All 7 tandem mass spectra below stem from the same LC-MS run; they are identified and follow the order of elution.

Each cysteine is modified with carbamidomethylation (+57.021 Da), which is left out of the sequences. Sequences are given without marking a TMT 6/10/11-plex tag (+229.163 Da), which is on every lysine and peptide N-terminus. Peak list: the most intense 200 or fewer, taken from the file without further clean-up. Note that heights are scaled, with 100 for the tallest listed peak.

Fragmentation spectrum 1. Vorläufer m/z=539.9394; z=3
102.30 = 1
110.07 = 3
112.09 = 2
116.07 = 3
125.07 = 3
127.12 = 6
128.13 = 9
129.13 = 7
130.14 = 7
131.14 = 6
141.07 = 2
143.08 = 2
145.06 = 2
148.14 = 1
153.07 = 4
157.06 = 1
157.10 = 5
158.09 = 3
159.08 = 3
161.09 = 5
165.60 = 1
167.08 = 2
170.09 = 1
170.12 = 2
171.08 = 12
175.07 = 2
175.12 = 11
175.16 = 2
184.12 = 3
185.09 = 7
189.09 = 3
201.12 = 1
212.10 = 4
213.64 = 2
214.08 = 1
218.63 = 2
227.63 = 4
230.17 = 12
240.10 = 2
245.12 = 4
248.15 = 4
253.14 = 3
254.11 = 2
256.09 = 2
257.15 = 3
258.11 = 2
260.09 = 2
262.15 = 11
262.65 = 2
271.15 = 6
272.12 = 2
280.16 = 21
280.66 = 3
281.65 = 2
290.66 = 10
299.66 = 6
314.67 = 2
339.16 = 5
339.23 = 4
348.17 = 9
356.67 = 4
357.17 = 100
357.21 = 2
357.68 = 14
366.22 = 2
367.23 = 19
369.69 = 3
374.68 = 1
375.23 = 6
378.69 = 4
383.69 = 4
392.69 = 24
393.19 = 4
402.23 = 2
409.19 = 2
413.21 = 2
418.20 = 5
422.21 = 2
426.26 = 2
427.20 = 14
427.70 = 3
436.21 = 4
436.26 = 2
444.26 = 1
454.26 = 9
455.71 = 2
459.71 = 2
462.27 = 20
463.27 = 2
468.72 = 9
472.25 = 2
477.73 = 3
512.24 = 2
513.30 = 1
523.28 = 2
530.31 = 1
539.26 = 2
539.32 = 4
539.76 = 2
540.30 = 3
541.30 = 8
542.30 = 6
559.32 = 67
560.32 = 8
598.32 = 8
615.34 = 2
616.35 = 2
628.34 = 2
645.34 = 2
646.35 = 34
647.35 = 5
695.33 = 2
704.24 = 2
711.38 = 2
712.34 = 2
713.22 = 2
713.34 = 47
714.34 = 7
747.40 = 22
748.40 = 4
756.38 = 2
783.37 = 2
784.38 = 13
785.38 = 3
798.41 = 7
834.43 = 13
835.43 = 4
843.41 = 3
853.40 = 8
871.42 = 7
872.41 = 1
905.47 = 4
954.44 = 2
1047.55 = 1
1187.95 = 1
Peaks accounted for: 357.17 = b5^2, 559.32 = y5, 713.34 = b5, 646.35 = y6, 392.69 = b6^2, 747.40 = y7, 280.16 = y5^2, 462.27 = y4, 367.23 = b1, 357.68 = b5^2 isotope, 427.20 = b7-18^2, 834.43 = y8, 784.38 = b6, 230.17 = intact tag, 171.08 = internal ST-18, 175.12 = y1, 290.66 = b4-18^2, 128.13 = reporter, 454.26 = b2, 348.17 = b5-18^2, 560.32 = y5 isotope, 598.32 = b4, 853.40 = b7-18, 871.42 = b7, 185.09 = internal SP, 129.13 = reporter, 714.34 = b5 isotope, 130.14 = reporter, 271.15 = b3^2, 542.30 = y5-17, 131.14 = reporter, 127.12 = reporter, 375.23 = y3, 299.66 = b4^2, 157.10 = internal SP-28, 647.35 = y6 isotope, 161.09 = internal ST-28, 227.63 = b2^2, 339.23 = a1, 835.43 = y8 isotope, 436.21 = b7^2, 245.12 = y2-17, 393.19 = b6^2 isotope, 383.69 = b6-18^2, 748.40 = y7 isotope, 905.47 = y9, 843.41 = a7, 184.12 = b1^2, 158.09 = y1-17, 427.70 = b7-18^2 isotope, 159.08 = internal AS, 785.38 = b6 isotope, 477.73 = b8-18^2, 189.09 = internal ST, 280.66 = y5^2 isotope, 110.07 = immonium H, 756.38 = a6, 463.27 = y4 isotope, 954.44 = b8-18, 167.08 = internal SP-18, 314.67 = y6-18^2, 112.09 = immonium R-17, 260.09 = internal SGD, 145.06 = internal SG, 218.63 = b2-18^2, 523.28 = b3-18, 141.07 = internal AS-18, 628.34 = y6-18, 426.26 = a2, 254.11 = internal SPS-18, 695.33 = b5-18, 175.07 = internal SS, 272.12 = internal SPS, 201.12 = internal SL, 513.30 = a3, 157.06 = internal SS-18, 444.26 = y4-18
Interpretation: HSSGDASTSPSLSR
Posterior probability: 0.99
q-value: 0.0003 | Measured neutral mass: 1616.796 Da | Order not shown by the fragments: L12-S13

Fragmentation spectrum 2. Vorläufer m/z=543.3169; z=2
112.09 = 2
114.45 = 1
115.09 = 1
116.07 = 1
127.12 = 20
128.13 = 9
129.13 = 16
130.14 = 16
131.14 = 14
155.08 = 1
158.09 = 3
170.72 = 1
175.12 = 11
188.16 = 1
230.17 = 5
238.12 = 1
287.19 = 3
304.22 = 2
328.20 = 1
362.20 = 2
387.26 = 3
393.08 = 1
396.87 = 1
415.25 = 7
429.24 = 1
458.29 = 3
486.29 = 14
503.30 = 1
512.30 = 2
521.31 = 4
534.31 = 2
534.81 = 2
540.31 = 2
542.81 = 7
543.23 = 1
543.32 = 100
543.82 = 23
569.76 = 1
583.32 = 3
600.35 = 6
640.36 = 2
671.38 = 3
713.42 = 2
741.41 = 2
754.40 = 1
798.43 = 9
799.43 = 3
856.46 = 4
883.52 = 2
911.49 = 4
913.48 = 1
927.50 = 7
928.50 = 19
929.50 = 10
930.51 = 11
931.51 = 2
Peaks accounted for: 543.32 = p^2, 543.82 = p^2 isotope, 127.12 = reporter, 130.14 = reporter, 129.13 = reporter, 131.14 = reporter, 486.29 = b3, 175.12 = y1, 798.43 = b7, 128.13 = reporter, 415.25 = b2, 600.35 = y6, 230.17 = intact tag, 458.29 = a3, 287.19 = b1, 671.38 = y7, 158.09 = y1-17, 799.43 = b7 isotope, 387.26 = a2, 583.32 = y6-17, 640.36 = b5, 741.41 = b6, 713.42 = a6, 534.31 = p-18^2, 534.81 = p-18^2 isotope, 112.09 = immonium R-17, 328.20 = y3-17, 429.24 = y4-17, 155.08 = internal PG
Interpretation: GQAPGTGLR
Posterior probability: 0.99
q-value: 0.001 | Measured neutral mass: 1084.619 Da | Order not shown by the fragments: P4-G5

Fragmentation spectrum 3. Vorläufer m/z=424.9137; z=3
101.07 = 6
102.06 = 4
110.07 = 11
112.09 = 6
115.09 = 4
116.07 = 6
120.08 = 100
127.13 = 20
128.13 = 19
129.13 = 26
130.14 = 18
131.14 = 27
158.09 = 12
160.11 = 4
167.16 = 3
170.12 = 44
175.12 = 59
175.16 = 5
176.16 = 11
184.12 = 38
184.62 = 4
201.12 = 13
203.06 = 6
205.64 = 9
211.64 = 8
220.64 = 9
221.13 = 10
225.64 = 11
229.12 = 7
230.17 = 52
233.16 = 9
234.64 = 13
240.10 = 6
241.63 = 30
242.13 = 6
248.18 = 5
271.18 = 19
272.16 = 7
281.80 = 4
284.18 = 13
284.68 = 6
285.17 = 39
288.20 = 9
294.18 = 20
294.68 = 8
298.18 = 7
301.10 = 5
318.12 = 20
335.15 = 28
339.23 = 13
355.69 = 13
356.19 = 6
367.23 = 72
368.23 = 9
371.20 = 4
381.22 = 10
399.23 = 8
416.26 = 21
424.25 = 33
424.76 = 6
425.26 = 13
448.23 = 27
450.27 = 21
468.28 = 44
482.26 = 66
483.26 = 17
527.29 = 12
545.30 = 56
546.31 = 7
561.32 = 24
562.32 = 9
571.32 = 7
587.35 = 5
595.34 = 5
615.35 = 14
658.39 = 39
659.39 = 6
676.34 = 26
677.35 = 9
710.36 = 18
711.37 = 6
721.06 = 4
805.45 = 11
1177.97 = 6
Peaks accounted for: 120.08 = immonium F, 367.23 = b1, 175.12 = y1, 545.30 = y4, 230.17 = intact tag, 468.28 = b2, 658.39 = y5, 184.12 = b1^2, 131.14 = reporter, 129.13 = reporter, 450.27 = b2-18, 416.26 = y3, 127.13 = reporter, 128.13 = reporter, 271.18 = y2-17, 130.14 = reporter, 615.35 = b3, 234.64 = b2^2, 339.23 = a1, 158.09 = y1-17, 527.29 = y4-18, 805.45 = y6, 225.64 = b2-18^2, 110.07 = immonium H, 288.20 = y2, 368.23 = b1 isotope, 399.23 = y3-17, 546.31 = y4 isotope, 101.07 = immonium Q, 112.09 = immonium R-17, 659.39 = y5 isotope, 587.35 = a3, 184.62 = b1^2 isotope, 102.06 = immonium E
Interpretation: HTFIEQLR
Posterior probability: 0.99
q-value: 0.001 | Measured neutral mass: 1271.719 Da | Order not shown by the fragments: none
Probably mixed in: HDLDLICR, 3+, precursor 424.23. Ions: 335.15 = y2, 448.23 = y3, 482.26 = b2, 561.32 = y4, 595.34 = b3, 676.34 = y5, 710.36 = b4

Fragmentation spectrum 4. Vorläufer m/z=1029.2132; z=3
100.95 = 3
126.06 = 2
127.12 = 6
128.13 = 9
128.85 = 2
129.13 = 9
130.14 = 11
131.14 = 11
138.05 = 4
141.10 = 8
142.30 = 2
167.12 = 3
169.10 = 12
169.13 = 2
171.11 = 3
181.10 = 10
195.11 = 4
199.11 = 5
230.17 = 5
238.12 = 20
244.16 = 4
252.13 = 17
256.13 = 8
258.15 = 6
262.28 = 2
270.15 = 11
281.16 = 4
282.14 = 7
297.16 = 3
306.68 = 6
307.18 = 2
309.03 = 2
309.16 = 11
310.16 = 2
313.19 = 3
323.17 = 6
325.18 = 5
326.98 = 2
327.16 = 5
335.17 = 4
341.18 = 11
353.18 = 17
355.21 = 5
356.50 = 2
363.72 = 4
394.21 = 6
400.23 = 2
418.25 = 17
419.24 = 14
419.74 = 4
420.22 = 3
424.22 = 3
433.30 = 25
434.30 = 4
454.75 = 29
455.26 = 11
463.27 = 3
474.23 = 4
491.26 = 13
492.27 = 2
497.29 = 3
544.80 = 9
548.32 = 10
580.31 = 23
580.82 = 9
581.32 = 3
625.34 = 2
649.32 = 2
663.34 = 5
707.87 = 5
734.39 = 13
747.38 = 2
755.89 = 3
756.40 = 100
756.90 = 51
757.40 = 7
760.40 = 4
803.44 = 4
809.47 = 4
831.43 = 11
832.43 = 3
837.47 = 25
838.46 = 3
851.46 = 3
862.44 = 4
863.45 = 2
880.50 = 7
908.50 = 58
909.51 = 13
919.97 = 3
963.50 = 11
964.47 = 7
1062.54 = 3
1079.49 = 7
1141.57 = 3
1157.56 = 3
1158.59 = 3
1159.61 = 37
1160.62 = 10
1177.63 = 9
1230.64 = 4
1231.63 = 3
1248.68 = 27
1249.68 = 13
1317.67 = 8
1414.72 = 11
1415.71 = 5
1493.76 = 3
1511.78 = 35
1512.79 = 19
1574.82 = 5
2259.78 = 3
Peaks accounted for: 756.40 = y13^2, 908.50 = b7, 756.90 = y13^2 isotope, 1159.61 = y9, 1511.78 = y13, 1248.68 = b11, 837.47 = b6, 433.30 = y2, 580.31 = y9^2, 238.12 = internal PAS-18, 1512.79 = y13 isotope, 418.25 = b2, 353.18 = internal SAPP, 252.13 = internal APT-18, 909.51 = b7 isotope, 734.39 = y5, 1249.68 = b11 isotope, 491.26 = internal PPPQA, 169.10 = internal AP, 130.14 = reporter, 963.50 = y7, 1414.72 = y12, 270.15 = internal APT, 341.18 = internal APTA, 131.14 = reporter, 1160.62 = y9 isotope, 181.10 = internal TP-18, 548.32 = y3, 580.82 = y9^2 isotope, 128.13 = reporter, 129.13 = reporter, 1177.63 = b10, 256.13 = internal PAS, 141.10 = internal AP-28, 1317.67 = y11, 757.40 = y13^2 2nd isotope, 282.14 = internal PPS, 880.50 = a7, 127.12 = reporter, 323.17 = y4-18^2, 394.21 = internal PPQA, 199.11 = internal TP, 707.87 = y12^2, 1574.82 = b15, 230.17 = intact tag, 327.16 = internal APAS, 663.34 = y4, 434.30 = y2 isotope, 862.44 = y6, 1230.64 = y10, 195.11 = internal PP, 809.47 = a6, 1493.76 = y13-18, 297.16 = internal PQA, 1062.54 = y8, 581.32 = y9^2 2nd isotope, 420.22 = internal PPPQ, 424.22 = internal PASAP, 497.29 = b3-18, 167.12 = internal PP-28, 171.11 = internal TP-28, 747.38 = y13-18^2, 400.23 = b2-18, 863.45 = y6 isotope, 492.27 = internal PPPQA isotope
Interpretation: STPPPQAPTAAPASAPPSAPVTQADDGK
Posterior probability: 0.99
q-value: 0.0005 | Measured neutral mass: 3084.618 Da | Order not shown by the fragments: S1-T2, P3-Q6, P8-A10, P12-A15, G27-K28

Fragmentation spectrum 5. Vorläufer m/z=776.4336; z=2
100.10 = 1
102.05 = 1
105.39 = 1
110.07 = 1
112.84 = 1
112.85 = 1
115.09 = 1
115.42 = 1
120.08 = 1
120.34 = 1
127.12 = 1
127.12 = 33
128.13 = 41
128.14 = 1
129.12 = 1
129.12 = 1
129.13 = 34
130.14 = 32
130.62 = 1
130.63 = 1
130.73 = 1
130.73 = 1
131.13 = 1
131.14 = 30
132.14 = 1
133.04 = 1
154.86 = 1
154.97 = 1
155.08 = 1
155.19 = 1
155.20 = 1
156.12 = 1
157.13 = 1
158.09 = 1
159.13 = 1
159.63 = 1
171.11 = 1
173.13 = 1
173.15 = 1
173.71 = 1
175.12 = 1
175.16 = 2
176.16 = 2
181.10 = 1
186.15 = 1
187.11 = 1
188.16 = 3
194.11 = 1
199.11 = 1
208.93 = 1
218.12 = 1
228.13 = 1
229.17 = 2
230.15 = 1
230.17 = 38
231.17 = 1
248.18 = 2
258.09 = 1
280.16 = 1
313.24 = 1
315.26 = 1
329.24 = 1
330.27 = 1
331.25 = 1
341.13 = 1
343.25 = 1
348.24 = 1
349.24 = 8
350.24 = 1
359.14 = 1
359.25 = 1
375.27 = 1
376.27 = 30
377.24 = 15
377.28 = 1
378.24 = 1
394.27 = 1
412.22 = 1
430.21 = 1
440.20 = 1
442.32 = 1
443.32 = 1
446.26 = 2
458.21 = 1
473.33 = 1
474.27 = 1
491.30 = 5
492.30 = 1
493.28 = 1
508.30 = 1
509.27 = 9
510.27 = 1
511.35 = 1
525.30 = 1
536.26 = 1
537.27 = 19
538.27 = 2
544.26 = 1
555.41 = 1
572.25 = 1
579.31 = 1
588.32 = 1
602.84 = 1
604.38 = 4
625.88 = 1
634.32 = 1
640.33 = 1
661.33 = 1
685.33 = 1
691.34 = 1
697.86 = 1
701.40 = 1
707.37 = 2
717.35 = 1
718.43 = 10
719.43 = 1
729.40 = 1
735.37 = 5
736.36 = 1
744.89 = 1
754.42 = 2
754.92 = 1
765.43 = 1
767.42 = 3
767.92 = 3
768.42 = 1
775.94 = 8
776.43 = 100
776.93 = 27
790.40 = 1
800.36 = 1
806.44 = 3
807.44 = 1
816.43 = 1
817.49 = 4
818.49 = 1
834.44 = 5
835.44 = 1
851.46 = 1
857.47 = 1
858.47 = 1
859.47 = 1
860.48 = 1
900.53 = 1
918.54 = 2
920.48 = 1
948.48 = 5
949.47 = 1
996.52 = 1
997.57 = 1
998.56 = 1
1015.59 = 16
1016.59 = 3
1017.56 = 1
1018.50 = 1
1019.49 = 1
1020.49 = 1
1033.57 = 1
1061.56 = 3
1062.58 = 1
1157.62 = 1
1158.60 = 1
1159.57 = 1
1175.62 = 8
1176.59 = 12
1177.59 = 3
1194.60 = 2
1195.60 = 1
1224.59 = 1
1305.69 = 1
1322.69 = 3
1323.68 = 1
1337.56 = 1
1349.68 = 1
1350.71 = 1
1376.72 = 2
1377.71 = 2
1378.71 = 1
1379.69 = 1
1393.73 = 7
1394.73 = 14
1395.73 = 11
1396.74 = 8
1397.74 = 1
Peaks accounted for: 776.43 = p^2, 128.13 = reporter, 230.17 = intact tag, 129.13 = reporter, 127.12 = reporter, 130.14 = reporter, 131.14 = reporter, 376.27 = y1, 776.93 = p^2 isotope, 537.27 = b2, 1015.59 = y7, 377.24 = b1, 1176.59 = b8, 718.43 = y4, 509.27 = a2, 1175.62 = y8, 349.24 = a1, 948.48 = b6, 491.30 = y2, 834.44 = b5, 735.37 = b4, 604.38 = y3, 817.49 = y5, 1177.59 = b8 isotope, 1016.59 = y7 isotope, 806.44 = a5, 767.92 = p-17^2, 1061.56 = b7, 767.42 = p-18^2, 918.54 = y6, 538.27 = b2 isotope, 707.37 = a4, 377.28 = y1 isotope, 719.43 = y4 isotope, 359.14 = internal CPT, 768.42 = p-17^2 isotope, 701.40 = y4-17, 1158.60 = y8-17, 640.33 = internal PTVNLD, 588.32 = y8^2, 231.17 = intact tag isotope, 412.22 = internal PTVN, 341.13 = internal CPT-18, 949.47 = b6 isotope, 181.10 = internal PT-18, 458.21 = internal CPTV, 258.09 = internal CP, 508.30 = y7^2, 835.44 = b5 isotope, 120.08 = immonium F, 1159.57 = b8-17, 998.56 = y7-17, 920.48 = a6, 634.32 = b3, 736.36 = b4 isotope, 199.11 = internal PT, 133.04 = immonium C(cam), 350.24 = a1 isotope, 378.24 = b1 isotope, 807.44 = a5 isotope, 818.49 = y5 isotope, 510.27 = a2 isotope, 1033.57 = a7, 359.25 = y1-17, 900.53 = y6-18, 816.43 = b5-18, 525.30 = internal PTVNL, 171.11 = internal PT-28, 579.31 = y8-18^2, 492.30 = y2 isotope, 717.35 = b4-18, 1157.62 = y8-18, 474.27 = y2-17, 228.13 = internal NL, 132.14 = reporter isotope, 131.13 = reporter
Interpretation: FCPTVNLDK
Posterior probability: 0.99
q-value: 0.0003 | Measured neutral mass: 1550.853 Da | Order not shown by the fragments: none

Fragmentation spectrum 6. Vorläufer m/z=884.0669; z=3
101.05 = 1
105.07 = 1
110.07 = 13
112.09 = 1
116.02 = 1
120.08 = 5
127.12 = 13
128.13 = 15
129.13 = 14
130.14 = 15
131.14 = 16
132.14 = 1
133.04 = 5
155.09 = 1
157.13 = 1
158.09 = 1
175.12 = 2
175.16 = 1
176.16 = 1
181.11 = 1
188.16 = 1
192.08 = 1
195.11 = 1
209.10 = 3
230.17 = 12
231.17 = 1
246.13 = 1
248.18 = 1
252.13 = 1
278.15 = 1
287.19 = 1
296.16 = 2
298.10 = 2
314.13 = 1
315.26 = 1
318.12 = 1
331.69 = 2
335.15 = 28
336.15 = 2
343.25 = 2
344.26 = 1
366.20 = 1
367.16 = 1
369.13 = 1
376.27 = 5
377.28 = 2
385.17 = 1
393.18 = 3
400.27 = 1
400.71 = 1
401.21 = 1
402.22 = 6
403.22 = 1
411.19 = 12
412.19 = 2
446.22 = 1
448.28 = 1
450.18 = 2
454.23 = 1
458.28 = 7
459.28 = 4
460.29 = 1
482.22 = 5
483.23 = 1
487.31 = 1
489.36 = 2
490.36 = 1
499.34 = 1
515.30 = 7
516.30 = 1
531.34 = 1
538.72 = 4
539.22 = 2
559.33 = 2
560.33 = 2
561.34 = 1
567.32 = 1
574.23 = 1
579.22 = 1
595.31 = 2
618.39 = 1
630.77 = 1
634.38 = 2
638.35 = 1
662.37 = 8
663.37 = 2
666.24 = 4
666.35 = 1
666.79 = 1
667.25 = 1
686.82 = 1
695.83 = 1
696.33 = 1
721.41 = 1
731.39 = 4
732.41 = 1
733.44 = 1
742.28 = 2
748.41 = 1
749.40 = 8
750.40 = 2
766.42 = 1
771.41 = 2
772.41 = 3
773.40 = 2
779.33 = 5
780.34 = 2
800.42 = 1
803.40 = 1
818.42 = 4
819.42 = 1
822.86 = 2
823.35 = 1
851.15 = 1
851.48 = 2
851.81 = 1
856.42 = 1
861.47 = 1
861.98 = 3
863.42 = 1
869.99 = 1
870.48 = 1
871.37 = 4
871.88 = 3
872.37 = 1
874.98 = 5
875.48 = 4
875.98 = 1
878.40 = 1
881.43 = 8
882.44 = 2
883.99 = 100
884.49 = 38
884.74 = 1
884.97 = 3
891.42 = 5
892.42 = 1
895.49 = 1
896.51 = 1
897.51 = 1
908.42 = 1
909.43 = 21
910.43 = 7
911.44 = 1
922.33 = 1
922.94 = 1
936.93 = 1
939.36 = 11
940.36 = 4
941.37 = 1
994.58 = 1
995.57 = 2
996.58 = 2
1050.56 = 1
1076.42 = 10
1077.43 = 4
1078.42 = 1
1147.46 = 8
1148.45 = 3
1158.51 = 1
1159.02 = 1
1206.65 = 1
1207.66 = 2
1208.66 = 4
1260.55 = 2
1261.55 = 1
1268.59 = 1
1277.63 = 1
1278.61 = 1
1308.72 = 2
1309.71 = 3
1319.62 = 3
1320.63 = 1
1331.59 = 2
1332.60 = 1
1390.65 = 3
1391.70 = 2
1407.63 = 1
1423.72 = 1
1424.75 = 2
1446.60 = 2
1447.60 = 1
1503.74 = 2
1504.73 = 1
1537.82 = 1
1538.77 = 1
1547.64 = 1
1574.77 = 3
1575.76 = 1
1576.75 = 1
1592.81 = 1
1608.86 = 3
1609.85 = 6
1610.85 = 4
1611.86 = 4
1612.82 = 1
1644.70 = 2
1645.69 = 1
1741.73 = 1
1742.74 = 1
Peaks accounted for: 335.15 = y2, 909.43 = b6, 131.14 = reporter, 128.13 = reporter, 130.14 = reporter, 129.13 = reporter, 110.07 = immonium H, 127.12 = reporter, 411.19 = internal PPTD, 230.17 = intact tag, 939.36 = y7, 1076.42 = y8, 881.43 = a6, 1147.46 = y9, 749.40 = b5, 662.37 = b4, 515.30 = b3, 910.43 = b6 isotope, 402.22 = b2, 779.33 = y6, 133.04 = immonium C(cam), 482.22 = internal PPTDA, 120.08 = immonium F, 891.42 = b6-18, 538.72 = y8^2, 666.24 = y5, 1077.43 = y8 isotope, 940.36 = y7 isotope, 731.39 = b5-18, 1148.45 = y9 isotope, 1319.62 = b10, 1390.65 = b11, 209.10 = internal AH, 1574.77 = b13, 175.12 = y1, 750.40 = b5 isotope, 539.22 = y8^2 isotope, 336.15 = y2 isotope, 298.10 = internal HC, 1260.55 = y10, 882.44 = a6 isotope, 1331.59 = y11, 663.37 = b4 isotope, 296.16 = internal PPT, 1644.70 = y14, 450.18 = y3, 1503.74 = b12, 634.38 = a4, 780.34 = y6 isotope, 1446.60 = y12, 822.86 = y14^2, 595.31 = internal PPTDAL, 412.19 = internal PPTD isotope, 892.42 = b6-18 isotope, 1320.63 = b10 isotope, 132.14 = reporter isotope, 1332.60 = y11 isotope, 1261.55 = y10 isotope, 318.12 = y2-17, 1645.69 = y14 isotope, 1575.76 = b13 isotope, 721.41 = a5, 369.13 = internal AHC, 314.13 = internal PTD, 231.17 = intact tag isotope, 911.44 = b6 2nd isotope, 287.19 = b1, 516.30 = b3 isotope, 1447.60 = y12 isotope, 181.11 = internal AH-28, 856.42 = b14^2, 1158.51 = b19^2, 878.40 = p-17^3, 922.33 = y7-17, 1547.64 = y13, 579.22 = y4, 278.15 = internal PPT-18, 630.77 = y10^2, 403.22 = b2 isotope, 385.17 = internal PTDA, 195.11 = internal PP, 574.23 = y9^2, 158.09 = y1-17, 487.31 = a3, 112.09 = immonium R-17, 941.37 = y7 2nd isotope, 483.23 = internal PPTDA isotope
Interpretation: GDLFSCPPTDALAHCISEDCR
Posterior probability: 0.99
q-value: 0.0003 | Measured neutral mass: 2649.179 Da | Order not shown by the fragments: none
Probably mixed in: LDTPDVYNELK, 2+, precursor 882.99. Ions: 376.27 = y1, 458.28 = b2, 489.36 = y2, 559.33 = b3, 771.41 = b5, 870.48 = b6, 994.58 = y6, 1206.65 = y8

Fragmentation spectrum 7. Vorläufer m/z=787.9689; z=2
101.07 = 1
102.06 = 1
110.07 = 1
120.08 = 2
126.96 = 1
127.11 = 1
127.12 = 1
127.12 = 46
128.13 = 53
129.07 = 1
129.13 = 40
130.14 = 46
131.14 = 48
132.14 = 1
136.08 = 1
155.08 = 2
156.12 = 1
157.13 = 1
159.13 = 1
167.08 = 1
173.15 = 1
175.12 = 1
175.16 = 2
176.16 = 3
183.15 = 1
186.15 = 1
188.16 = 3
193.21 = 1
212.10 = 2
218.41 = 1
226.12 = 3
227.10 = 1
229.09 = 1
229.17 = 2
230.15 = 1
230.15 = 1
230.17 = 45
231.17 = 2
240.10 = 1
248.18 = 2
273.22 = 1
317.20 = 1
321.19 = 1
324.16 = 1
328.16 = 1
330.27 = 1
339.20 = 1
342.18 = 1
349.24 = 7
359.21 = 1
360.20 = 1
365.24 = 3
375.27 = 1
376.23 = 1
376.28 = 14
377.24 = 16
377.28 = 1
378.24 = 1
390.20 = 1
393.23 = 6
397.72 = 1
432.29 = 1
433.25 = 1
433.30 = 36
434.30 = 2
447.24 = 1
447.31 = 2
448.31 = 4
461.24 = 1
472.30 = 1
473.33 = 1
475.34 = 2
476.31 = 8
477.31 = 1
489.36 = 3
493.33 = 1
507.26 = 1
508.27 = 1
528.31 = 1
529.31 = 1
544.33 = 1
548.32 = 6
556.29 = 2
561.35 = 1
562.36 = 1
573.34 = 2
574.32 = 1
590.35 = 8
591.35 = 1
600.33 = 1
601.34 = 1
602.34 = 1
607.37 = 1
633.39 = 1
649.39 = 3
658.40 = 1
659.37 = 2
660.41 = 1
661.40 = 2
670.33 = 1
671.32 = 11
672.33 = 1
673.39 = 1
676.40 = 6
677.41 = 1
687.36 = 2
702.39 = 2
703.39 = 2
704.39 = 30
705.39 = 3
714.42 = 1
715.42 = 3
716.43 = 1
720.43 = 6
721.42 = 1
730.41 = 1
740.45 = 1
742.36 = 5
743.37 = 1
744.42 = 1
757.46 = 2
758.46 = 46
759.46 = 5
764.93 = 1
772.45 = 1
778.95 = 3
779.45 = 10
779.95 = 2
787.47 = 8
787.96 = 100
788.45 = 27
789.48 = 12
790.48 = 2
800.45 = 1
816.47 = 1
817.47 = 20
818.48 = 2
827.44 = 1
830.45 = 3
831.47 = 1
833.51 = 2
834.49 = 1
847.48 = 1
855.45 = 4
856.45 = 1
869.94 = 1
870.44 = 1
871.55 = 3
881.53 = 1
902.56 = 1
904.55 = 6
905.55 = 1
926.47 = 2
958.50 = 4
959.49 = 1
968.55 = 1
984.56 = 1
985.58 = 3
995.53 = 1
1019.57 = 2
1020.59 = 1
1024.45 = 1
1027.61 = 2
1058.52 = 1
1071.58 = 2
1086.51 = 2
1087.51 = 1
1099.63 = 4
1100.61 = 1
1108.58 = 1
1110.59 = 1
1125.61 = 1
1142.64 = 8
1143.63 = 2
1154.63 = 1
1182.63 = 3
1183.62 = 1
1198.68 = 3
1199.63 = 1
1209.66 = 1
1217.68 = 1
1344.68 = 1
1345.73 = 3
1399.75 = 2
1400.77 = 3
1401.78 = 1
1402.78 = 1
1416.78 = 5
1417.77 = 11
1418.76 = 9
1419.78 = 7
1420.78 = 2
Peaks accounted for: 128.13 = reporter, 131.14 = reporter, 127.12 = reporter, 758.46 = y5, 130.14 = reporter, 230.17 = intact tag, 129.13 = reporter, 433.30 = y2, 704.39 = b4, 817.47 = b5, 377.24 = b1, 376.28 = y1, 789.48 = a5, 779.45 = p-17^2, 476.31 = b2, 590.35 = b3, 1142.64 = b8, 349.24 = a1, 676.40 = a4, 548.32 = y3, 759.46 = y5 isotope, 1099.63 = y8, 448.31 = a2, 871.55 = y6, 705.39 = b4 isotope, 778.95 = p-18^2, 1182.63 = b9-17, 985.58 = y7, 120.08 = immonium F, 779.95 = p-17^2 isotope, 661.40 = y4, 231.17 = intact tag isotope, 1027.61 = b7, 434.30 = y2 isotope, 818.48 = b5 isotope, 687.36 = b4-17, 790.48 = a5 isotope, 377.28 = y1 isotope, 1125.61 = b8-17, 740.45 = y5-18, 562.36 = a3, 328.16 = internal VNN, 800.45 = b5-17, 229.09 = internal NN, 378.24 = b1 isotope, 342.18 = internal NNI, 132.14 = reporter isotope, 968.55 = y7-17, 477.31 = b2 isotope
Interpretation: FVNNIPLDGK
Posterior probability: 0.99
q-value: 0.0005 | Measured neutral mass: 1573.923 Da | Order not shown by the fragments: none
Probably mixed in: YYDAIACLK, 2+, precursor 787.94. Ions: 489.36 = y2, 556.29 = b2, 649.39 = y3, 671.32 = b3, 720.43 = y4, 742.36 = b4, 833.51 = y5, 855.45 = b5, 904.55 = y6, 926.47 = b6, 1019.57 = y7, 1086.51 = b7

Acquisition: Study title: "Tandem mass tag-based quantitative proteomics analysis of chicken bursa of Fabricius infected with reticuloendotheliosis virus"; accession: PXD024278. Origin (species): Gallus gallus. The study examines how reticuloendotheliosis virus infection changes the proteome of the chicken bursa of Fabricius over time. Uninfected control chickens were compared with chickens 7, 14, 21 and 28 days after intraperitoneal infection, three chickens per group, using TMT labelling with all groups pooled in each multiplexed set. Sample conditions: strain: specific-pathogen-free chicken; material: bursa of Fabricius; fraction: 8. Proteolytic enzyme: trypsin. Which instrument and fragmentation? Q Exactive Plus and HCD.